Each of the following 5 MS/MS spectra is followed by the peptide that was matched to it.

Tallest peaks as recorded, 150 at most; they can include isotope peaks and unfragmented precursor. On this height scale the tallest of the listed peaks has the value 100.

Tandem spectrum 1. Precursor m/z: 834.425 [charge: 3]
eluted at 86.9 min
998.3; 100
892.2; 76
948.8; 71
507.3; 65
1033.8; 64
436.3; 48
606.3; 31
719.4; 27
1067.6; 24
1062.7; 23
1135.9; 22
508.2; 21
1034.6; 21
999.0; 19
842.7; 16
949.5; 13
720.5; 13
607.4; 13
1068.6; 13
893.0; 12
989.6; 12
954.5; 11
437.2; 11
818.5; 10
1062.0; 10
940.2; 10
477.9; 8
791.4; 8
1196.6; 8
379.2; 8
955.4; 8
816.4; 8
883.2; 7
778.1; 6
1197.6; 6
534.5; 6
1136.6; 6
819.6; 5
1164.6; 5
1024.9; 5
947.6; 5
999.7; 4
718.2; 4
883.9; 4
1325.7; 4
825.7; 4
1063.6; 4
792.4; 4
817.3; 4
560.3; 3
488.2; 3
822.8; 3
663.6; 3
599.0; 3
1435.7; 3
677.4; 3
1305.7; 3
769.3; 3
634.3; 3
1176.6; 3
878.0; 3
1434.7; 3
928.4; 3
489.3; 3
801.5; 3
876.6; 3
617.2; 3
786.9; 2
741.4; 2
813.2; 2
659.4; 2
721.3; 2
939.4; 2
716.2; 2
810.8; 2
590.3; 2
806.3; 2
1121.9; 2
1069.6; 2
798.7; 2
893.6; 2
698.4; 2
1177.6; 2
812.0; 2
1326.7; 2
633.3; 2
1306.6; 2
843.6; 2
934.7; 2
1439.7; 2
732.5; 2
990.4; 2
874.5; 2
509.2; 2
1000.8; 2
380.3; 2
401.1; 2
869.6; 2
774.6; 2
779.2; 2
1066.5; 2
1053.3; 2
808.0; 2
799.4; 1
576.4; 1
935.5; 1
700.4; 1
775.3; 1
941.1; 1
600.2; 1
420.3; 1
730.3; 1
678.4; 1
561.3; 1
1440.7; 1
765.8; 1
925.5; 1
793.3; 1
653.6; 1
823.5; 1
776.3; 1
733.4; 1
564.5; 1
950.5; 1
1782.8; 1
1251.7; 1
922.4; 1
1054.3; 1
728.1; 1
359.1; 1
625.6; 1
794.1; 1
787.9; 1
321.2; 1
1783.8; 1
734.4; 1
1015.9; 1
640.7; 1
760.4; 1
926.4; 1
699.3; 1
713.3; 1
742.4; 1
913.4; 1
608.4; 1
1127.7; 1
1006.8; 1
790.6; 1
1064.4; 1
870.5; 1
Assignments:
998.3: b(15)++
892.2: b(13)++
948.8: b(14)++
507.3: y(5)+
1033.8: b(16)++
436.3: y(4)+
606.3: y(6)+
719.4: y(7)+
1067.6: b(7)+
1135.9: b(18)++
508.2: y(5)+ M+1
842.7: b(12)++
607.4: y(6)+ M+1
1068.6: b(7)+ M+1
954.5: b(6)+
437.2: y(4)+ M+1
818.5: y(8)+
1062.0: b(17)++
477.9: b(6)++
791.4: b(5)+
1196.6: b(8)+
379.2: y(3)+
955.4: b(6)+ M+1
778.1: b(11)++
1197.6: b(8)+ M+1
819.6: y(8)+ M+1
947.6: y(9)+
1325.7: b(9)+
792.4: b(5)+ M+1
1435.7: y(13)+ M+1
677.4: b(4)+
1305.7: y(12)+
1176.6: y(11)+
1434.7: y(13)+
801.5: y(8)-NH3+
659.4: b(4)-H2O+
939.4: b(14)-H2O++
1177.6: y(11)+ M+1
1326.7: b(9)+ M+1
1306.6: y(12)+ M+1
380.3: y(3)+ M+1
678.4: b(4)+ M+1
Potential peptides: {"[+304.2071]-DGSLNYIEENDEVLVAGFGR": "very high"}
Mods: a TMTpro tag on the N-terminus | Theoretical neutral mass: 2500.2406 Da | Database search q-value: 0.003

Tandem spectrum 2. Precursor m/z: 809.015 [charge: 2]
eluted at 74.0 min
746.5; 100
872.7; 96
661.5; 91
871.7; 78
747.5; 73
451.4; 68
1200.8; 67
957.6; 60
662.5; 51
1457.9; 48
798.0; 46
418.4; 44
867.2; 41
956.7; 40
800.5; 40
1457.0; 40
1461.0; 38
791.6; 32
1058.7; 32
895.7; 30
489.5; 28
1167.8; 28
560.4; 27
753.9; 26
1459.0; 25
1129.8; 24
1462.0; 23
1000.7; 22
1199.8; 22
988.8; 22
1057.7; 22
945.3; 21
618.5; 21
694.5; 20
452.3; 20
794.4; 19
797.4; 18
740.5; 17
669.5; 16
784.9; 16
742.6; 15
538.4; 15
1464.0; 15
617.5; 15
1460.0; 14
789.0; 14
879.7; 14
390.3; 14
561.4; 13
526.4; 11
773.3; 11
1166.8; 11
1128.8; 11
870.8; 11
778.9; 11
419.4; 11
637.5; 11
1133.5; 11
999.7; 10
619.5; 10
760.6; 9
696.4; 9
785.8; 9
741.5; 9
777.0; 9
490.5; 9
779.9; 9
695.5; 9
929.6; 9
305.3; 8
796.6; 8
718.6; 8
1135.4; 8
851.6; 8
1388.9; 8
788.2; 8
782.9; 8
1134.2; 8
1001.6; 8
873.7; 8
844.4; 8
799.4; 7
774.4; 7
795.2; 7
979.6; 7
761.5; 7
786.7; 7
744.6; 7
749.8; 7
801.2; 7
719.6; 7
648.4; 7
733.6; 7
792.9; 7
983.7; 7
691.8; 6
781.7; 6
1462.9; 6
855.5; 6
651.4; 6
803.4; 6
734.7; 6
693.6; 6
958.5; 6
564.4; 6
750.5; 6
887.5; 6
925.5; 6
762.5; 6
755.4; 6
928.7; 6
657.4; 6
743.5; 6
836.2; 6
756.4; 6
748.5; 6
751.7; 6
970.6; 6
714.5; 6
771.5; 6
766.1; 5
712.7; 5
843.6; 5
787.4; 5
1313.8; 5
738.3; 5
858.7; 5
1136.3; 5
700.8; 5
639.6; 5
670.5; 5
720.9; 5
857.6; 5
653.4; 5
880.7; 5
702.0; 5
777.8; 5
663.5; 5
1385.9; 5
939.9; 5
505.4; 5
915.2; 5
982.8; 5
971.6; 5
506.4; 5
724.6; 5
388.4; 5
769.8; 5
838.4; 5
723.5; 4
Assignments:
746.5: b(5)+
661.5: y(3)+
871.7: y(5)+
451.4: y(1)+
662.5: y(3)+ M+1
418.4: b(1)+
956.7: b(7)+
800.5: precursor-H2O++
489.5: b(2)+
560.4: b(3)+
1000.7: y(6)+
1199.8: y(9)+
1057.7: y(7)+
452.3: y(1)+ M+1
617.5: b(4)+
390.3: a(1)+
561.4: b(3)+ M+1
1166.8: b(9)+
1128.8: y(8)+
419.4: b(1)+ M+1
490.5: b(2)+ M+1
1001.6: y(6)+ M+1
983.7: y(6)-NH3+
564.4: y(2)+
928.7: a(7)+
843.6: b(6)+
982.8: y(6)-H2O+
Potential peptides: {"[+304.2071]-IAAGEPLPLK[+304.2071]": "very high"}
Mods: a TMTpro tag on the N-terminus and a TMTpro tag on K10 | Theoretical neutral mass: 1616.0158 Da | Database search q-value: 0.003

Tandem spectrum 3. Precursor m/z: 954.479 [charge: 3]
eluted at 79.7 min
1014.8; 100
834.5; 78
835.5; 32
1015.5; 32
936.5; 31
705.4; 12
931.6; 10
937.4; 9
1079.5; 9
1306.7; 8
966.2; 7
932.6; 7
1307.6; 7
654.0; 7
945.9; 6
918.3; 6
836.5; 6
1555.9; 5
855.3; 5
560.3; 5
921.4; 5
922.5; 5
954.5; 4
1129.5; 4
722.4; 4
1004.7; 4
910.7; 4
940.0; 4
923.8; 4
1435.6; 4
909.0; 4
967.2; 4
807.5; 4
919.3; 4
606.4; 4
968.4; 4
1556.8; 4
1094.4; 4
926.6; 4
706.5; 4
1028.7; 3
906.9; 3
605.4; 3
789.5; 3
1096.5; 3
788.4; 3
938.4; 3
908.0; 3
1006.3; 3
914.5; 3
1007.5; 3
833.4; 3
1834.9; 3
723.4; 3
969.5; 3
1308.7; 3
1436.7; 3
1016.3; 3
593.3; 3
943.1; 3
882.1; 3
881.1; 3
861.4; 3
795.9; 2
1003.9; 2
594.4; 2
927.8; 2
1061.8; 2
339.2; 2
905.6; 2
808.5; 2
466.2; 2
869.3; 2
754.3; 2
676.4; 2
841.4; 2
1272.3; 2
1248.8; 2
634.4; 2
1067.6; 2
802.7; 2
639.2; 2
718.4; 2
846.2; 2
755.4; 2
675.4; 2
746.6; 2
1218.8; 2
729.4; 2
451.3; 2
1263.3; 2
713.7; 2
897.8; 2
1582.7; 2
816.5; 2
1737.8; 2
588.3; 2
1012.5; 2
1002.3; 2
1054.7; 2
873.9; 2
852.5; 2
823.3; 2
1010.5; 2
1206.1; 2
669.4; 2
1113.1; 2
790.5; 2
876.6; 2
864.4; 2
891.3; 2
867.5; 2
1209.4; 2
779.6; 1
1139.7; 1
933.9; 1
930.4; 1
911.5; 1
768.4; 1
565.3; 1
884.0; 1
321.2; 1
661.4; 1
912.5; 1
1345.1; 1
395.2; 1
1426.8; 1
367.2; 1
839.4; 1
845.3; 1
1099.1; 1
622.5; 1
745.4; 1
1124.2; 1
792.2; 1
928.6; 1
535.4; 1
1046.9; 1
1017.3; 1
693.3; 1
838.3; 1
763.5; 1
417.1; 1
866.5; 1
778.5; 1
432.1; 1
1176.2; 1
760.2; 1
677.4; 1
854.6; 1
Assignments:
1014.8: y(18)++
834.5: b(5)+
835.5: b(5)+ M+1
705.4: b(4)+
931.6: b(6)+
1079.5: y(9)-NH3+ or y(19)++
1306.7: y(11)+
966.2: y(17)++
932.6: b(6)+ M+1
1307.6: y(11)+ M+1
654.0: y(11)++
1555.9: b(12)+
855.3: y(7)+
1435.6: y(12)+
606.4: b(3)+
1556.8: b(12)+ M+1
706.5: b(4)+ M+1
1028.7: b(7)+
605.4: y(10)++
1096.5: y(9)+
1436.7: y(12)+ M+1
754.3: y(6)+
718.4: y(12)++
Potential peptides: {"[+304.2071]-TEAVEPPPPGFEPLQLTDEDGYR": "very high"}
Mods: a TMTpro tag on the N-terminus | Theoretical neutral mass: 2860.4092 Da | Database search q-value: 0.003

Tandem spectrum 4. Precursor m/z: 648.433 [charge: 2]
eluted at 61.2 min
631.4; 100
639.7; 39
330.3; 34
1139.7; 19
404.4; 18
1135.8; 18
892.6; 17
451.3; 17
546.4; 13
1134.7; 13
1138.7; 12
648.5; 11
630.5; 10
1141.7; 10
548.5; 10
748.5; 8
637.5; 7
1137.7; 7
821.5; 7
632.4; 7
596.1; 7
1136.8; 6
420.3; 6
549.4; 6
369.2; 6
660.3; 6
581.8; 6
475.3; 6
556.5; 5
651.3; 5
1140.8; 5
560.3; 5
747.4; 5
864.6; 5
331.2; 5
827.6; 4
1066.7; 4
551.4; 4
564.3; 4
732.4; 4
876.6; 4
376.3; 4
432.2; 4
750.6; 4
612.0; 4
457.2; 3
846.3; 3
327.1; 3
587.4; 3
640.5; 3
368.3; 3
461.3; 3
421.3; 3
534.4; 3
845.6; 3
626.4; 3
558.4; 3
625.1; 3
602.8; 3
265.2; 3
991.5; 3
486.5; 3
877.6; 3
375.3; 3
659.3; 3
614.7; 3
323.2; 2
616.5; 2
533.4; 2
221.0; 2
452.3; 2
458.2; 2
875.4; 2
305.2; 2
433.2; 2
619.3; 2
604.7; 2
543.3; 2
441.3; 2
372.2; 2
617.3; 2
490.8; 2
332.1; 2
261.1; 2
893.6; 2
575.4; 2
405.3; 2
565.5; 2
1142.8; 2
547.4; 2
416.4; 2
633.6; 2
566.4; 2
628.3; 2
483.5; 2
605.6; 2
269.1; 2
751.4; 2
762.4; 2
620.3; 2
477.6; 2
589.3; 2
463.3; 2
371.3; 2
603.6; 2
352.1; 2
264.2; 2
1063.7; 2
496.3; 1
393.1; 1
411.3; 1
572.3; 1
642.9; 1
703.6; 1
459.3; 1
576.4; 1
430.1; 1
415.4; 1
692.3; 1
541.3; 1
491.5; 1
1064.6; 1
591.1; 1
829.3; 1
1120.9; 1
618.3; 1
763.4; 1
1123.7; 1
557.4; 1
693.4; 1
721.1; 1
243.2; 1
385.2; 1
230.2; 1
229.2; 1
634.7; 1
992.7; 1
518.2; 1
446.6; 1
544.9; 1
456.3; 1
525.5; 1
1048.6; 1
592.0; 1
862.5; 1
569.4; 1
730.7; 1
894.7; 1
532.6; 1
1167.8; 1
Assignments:
639.7: precursor-H2O++
404.4: b(1)+
892.6: y(6)+
451.3: y(1)+
546.4: b(3)+
821.5: y(5)+
475.3: b(2)+
827.6: b(6)-H2O+
732.4: b(5)+
376.3: a(1)+
750.6: y(4)+
845.6: b(6)+
452.3: y(1)+ M+1
893.6: y(6)+ M+1
405.3: b(1)+ M+1
Potential peptides: {"[+304.2071]-VAAVSLK[+304.2071]": "very high"}
Mods: a TMTpro tag on the N-terminus and a TMTpro tag on K7 | Theoretical neutral mass: 1294.8470 Da | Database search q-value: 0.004

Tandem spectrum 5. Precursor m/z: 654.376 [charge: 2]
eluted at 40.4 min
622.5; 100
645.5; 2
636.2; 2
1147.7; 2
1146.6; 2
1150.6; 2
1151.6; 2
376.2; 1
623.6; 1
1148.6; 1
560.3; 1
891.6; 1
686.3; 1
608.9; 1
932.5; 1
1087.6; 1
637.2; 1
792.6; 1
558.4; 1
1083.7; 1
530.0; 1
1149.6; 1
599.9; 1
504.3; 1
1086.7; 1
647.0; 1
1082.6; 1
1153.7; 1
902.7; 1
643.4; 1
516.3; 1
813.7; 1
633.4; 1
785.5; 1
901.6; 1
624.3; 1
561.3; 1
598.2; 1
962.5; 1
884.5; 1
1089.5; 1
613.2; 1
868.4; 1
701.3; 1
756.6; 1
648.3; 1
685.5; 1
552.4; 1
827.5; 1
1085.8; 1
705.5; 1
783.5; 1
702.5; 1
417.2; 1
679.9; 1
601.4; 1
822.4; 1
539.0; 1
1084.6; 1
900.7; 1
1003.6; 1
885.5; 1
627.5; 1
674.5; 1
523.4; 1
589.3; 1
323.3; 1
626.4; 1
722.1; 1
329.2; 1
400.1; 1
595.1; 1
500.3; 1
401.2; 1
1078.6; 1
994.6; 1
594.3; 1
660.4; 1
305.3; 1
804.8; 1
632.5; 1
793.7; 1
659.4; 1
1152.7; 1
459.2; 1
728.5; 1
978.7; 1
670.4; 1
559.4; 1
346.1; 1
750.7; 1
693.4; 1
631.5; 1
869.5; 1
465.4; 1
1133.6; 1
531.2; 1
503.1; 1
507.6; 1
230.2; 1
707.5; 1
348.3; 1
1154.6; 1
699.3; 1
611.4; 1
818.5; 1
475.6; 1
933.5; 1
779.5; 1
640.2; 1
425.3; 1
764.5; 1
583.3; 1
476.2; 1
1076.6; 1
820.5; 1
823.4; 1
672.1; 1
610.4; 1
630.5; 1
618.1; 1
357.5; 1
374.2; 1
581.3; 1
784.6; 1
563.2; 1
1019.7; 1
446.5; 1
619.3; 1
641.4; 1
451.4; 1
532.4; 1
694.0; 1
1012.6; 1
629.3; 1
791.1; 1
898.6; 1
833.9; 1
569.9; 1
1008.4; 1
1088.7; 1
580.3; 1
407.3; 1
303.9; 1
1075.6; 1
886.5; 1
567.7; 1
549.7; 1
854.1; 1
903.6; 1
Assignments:
622.5: b(3)+
645.5: precursor-H2O++
623.6: b(3)+ M+1
Potential peptides: {"[+304.2071]-AM[+15.9949]VGIVAGGGR": "high"}
Mods: a TMTpro tag on the N-terminus and oxidation on M2 | Theoretical neutral mass: 1306.7352 Da | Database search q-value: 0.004

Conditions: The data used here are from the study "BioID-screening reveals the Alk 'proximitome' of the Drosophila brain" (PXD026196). Source organism: Drosophila melanogaster. The study maps proteins in proximity to the receptor tyrosine kinase Alk in the Drosophila larval brain by in vivo proximity labelling with BirA*, TurboID and miniTurbo fused to endogenous Alk via CRISPR/Cas9 knock-in. Biotinylated proteins were enriched on streptavidin and quantified by multiplexed TMTpro LC-MS/MS against control brains. Streptavidin pull-down of biotinylated proteins from larval brains, on-bead LysC/trypsin digestion, TMTpro labelling, high-pH reversed-phase fractionation; nanoLC C18 on Orbitrap Fusion Lumos, data-dependent SPS-MS3 reporter quantitation. Recorded for this sample: material: larval brain; extract: streptavidin pull-down of biotinylated proteins. The peptides come from proteins digested with trypsin. For these measurements the instrument was Orbitrap Fusion Lumos and fragmentation was done by CID. MS2 resolution: low (0.5 m/z tolerance).